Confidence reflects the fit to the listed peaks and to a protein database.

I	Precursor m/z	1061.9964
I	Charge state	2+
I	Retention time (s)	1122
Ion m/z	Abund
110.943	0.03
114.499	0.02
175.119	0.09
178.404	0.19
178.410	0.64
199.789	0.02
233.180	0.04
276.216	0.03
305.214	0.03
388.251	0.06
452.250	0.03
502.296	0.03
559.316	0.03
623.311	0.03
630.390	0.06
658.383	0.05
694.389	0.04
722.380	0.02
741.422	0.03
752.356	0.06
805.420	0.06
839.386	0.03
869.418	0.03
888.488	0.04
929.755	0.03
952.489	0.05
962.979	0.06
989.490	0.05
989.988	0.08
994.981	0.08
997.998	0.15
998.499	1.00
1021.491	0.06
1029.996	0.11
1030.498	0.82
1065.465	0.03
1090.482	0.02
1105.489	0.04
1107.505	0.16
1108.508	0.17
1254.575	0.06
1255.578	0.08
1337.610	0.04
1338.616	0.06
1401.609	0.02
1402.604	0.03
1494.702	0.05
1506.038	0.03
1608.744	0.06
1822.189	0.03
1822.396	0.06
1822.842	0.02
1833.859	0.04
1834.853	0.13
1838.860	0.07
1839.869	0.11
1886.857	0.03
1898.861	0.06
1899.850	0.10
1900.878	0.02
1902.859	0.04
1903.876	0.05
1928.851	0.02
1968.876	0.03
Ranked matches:
1. (tmtpro)-M(ox)NGVM(ox)FPGNSPSYTER | 0.90
Monoisotopic mass: 2121.9784 Da; Precursor mass error: -0.1 ppm; Backbone bonds with an ion: 8 of 15; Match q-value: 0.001; Source protein: Serine/threonine-protein phosphatase 4 regulatory subunit 2 (PPP4R2, Q9NY27); Location: 150-165; Organism: Homo sapiens; Precursor neutral mass: 2121.978 Da
Assignments: 175.12 -> y(1) | 305.21 -> whole tag | 452.25 -> b(1) | 502.30 -> b(2)-CH4SO | 559.32 -> b(3)-CH4SO | 623.31 -> b(3) | 658.38 -> b(4)-CH4SO | 694.39 -> a(4) | 722.38 -> b(4) | 752.36 -> y(6) | 805.42 -> b(5)-CH4SO | 839.39 -> y(7) | 869.42 -> b(5) | 952.49 -> b(6)-CH4SO | 1030.00 -> parent-CH4SO++ | 1090.48 -> y(10)-NH3 | 1107.51 -> y(10) | 1108.51 -> y(10) isotope | 1254.58 -> y(11) | 1255.58 -> y(11) isotope | 1337.61 -> y(12)-CH4SO | 1338.62 -> y(12)-CH4SO isotope | 1401.61 -> y(12) | 1402.60 -> y(12) isotope

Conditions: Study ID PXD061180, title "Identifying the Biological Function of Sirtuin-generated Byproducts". Origin (species): Homo sapiens. Sample details: strain: HCT116; material: cell lysate; extract: soluble fraction after 48-58 °C heat gradient; multiplexed treatments: water control, O-acetyl-ADP-ribose, ADP-ribose, nicotinamide, NAD, AMP (1 mM each). The peptides result from digestion with trypsin. Instrument and fragmentation method: Orbitrap Fusion Lumos, HCD.